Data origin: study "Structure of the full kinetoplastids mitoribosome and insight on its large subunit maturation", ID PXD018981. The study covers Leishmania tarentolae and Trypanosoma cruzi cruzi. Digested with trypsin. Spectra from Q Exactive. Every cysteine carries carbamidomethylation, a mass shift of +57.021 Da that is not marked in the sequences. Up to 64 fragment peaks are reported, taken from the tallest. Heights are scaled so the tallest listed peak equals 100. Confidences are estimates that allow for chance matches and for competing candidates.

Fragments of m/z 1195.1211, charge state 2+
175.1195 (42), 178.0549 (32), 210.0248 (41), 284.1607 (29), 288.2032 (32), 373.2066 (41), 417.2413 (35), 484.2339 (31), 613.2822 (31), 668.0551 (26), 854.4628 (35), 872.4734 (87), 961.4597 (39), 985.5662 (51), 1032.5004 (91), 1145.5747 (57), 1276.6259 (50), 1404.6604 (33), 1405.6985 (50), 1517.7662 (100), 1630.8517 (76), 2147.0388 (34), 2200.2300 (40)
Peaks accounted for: 1517.7662 y13, 1032.5004 y9, 872.4734 b8, 1630.8517 y14, 1145.5747 y10, 985.5662 b9, 1276.6259 y11, 175.1195 y1, 373.2066 b4, 961.4597 y8, 854.4628 b8-H2O, 417.2413 y3, 1404.6604 y12, 288.2032 y2, 613.2822 b6-H2O, 484.2339 b5-H2O, 284.1607 b3-H2O
Suggested sequence: TSLAEEKLLQMIASAQEEELR (confidence 0.99)
Elemental formula: C101H173N27O37S; Theoretical neutral mass: 2388.2206 Da; Share of listed intensity explained: 79%; Backbone bonds with an ion: 11 of 20; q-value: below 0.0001; From protein: Uncharacterized protein (LtaPh_3535400, A0A640KU25); Position in protein: 222-242; Precursor neutral mass: 2388.228 Da; Order taken from the database: T1-A4, E5-K7, S14-E18